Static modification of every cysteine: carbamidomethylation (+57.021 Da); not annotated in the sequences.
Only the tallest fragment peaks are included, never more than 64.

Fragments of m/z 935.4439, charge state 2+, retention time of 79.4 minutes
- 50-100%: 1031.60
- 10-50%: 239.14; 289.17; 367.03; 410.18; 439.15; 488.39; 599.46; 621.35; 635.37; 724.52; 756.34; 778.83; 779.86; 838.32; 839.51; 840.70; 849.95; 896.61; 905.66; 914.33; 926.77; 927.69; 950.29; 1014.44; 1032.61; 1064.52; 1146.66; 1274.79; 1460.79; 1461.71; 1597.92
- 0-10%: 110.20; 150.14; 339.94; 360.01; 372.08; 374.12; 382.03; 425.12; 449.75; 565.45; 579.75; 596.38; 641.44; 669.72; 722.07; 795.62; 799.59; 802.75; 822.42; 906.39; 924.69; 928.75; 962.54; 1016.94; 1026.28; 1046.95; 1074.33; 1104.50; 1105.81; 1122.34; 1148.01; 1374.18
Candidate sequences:
  (+43.01)-QTHWQDPWLFAQNR, fairly high, 85%
PTMs: carbamylation on the N-terminus
Formula: C85H116N26O23
Monoisotopic mass: 1868.8707 Da
Precursor mass error: +1.4 ppm
Explained intensity: 50%
Bond coverage: 10 of 13
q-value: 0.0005
Protein: CoA ester lyase (mclA, P71503)
Position in protein: 199-212
Taxon: Methylorubrum extorquens
Observed mass: 1868.873 Da
Identified fragments: y2 at 289.17 | y4 at 488.39 | y5 at 635.37 | y8 at 1031.60 | y9 at 1146.66 | y10 at 1274.79 | y11 at 1460.79 | y12 at 1597.92 | y12(2+) at 799.59 | y13(2+) at 849.95 | b3 at 410.18 | b4 at 596.38 | b5 at 724.52 | b6 at 839.51 | b8 at 1122.34 | y11-18(2+) at 722.07 | b6-17 at 822.42 | b8-18 at 1104.50 | a3 at 382.03 | p-18(2+) at 926.77 | Imm-H at 110.20 | b6+i at 840.70 | y8+i at 1032.61 | y11+i at 1461.71

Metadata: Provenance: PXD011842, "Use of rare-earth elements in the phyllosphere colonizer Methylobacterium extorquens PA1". Sample: Methylorubrum extorquens PA1. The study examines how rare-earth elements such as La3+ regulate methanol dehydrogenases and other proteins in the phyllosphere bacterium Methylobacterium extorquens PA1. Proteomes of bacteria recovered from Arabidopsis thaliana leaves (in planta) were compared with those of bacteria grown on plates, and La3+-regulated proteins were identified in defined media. Sample conditions: strain: PA1; material: bacterial cells. Digested with trypsin. Recorded with HCD fragmentation (instrument: Orbitrap Fusion). Low-resolution MS/MS; allow 0.5 m/z on fragment masses.